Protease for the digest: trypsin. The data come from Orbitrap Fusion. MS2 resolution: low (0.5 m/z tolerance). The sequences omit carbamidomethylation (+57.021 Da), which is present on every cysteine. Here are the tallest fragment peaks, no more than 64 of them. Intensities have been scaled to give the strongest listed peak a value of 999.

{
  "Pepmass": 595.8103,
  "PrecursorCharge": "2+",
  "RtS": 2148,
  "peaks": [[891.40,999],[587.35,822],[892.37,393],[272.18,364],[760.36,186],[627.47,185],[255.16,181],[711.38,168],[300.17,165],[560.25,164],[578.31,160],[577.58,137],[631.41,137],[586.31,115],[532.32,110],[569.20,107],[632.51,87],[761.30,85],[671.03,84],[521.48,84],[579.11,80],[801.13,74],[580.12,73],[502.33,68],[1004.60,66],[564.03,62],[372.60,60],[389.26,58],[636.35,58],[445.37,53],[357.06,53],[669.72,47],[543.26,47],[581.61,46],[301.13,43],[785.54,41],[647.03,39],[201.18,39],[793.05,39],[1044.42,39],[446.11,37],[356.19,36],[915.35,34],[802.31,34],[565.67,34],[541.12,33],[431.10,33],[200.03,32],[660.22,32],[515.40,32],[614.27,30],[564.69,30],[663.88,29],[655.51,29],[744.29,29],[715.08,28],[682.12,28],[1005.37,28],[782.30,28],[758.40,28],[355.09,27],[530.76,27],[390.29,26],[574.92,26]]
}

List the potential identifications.
WLMEEILEK, probability 99%

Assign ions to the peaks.
272.18 a2
300.17 b2
389.26 y3
502.33 y4
560.25 b4
614.27 y5-NH3
631.41 y5
760.36 y6
761.30 y6 13C
891.40 y7
892.37 y7 13C
1004.60 y8
1044.42 b8

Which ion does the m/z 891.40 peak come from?
m/z 891.40 is due to y7, that is, the last 7 residues (MEEILEK), charge 1+.

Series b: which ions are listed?
b2, b4 and b8.